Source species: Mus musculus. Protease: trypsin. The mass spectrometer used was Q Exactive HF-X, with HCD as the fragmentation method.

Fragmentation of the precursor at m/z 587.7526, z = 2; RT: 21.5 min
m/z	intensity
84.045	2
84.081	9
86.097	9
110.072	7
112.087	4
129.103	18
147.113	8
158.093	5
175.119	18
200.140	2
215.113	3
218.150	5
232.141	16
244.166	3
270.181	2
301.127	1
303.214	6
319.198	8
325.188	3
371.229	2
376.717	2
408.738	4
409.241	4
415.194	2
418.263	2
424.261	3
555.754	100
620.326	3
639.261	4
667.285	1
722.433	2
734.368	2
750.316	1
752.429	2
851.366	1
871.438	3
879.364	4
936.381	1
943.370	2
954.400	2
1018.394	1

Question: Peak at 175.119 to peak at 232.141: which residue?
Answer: It works out to 57.022, which fits glycine (G) (residue mass 57.021).

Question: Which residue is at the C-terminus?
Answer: That is arginine (R).

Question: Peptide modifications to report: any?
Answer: Yes, oxidation on M6.

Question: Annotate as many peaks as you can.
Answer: imm. E-H2O at 84.045, imm. R-NH3 at 112.087, y_1-NH3+ at 158.093, y_1+ at 175.119, y_2-NH3+ at 215.113, y_2+ at 232.141, precursor-CH4SO++ at 555.754, y_5+ at 639.261, b_5+ at 667.285, b_7-CH4SO+ at 879.364, b_7+ at 943.370, y_8-CH4SO+ at 954.400, y_8+ at 1018.394

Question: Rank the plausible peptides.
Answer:
* RTYDMM[Oxidation]EGR, probability 85%
* RTYDM[Oxidation]MEGR, probability 15%

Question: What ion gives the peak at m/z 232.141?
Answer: The peak at m/z 232.141 is y_2+: the last 2 residues (GR), charge 1+.

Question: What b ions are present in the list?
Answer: b5 and b7.